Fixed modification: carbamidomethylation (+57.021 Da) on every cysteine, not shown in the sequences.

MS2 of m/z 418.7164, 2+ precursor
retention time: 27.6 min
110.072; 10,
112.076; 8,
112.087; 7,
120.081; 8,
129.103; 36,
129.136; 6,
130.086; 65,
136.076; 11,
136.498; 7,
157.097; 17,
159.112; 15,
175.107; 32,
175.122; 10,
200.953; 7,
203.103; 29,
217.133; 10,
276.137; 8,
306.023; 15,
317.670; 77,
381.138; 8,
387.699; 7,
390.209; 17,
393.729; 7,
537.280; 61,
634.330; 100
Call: TTPFNTR (fairly confident, 95%)
Modifications: none | Error: -0.7 ppm | Backbone bonds with an ion: 4 of 6 | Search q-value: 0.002 | Protein match: HLA class II histocompatibility antigen, DM beta chain (HLA-DMB, P28068) | Precursor neutral mass: 835.418 Da
Interpreted peaks: y5 = 634.330 | y5^2 = 317.670 | y4 = 537.280 | a2 = 175.107 | b2 = 203.103 | y3 = 390.209 | y1 = 175.122 | F immonium = 120.081 | R-NH3 immonium = 112.087

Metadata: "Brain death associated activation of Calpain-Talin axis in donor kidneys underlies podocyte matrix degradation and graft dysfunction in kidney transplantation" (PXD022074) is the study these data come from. Organism of origin: Homo sapiens. Experimental condition: run type: fraction series; material: kidney cortex biopsy, pooled; fraction: gel slice 18. Enzymatic digestion was performed using trypsin. Instrument of acquisition: Q Exactive HF.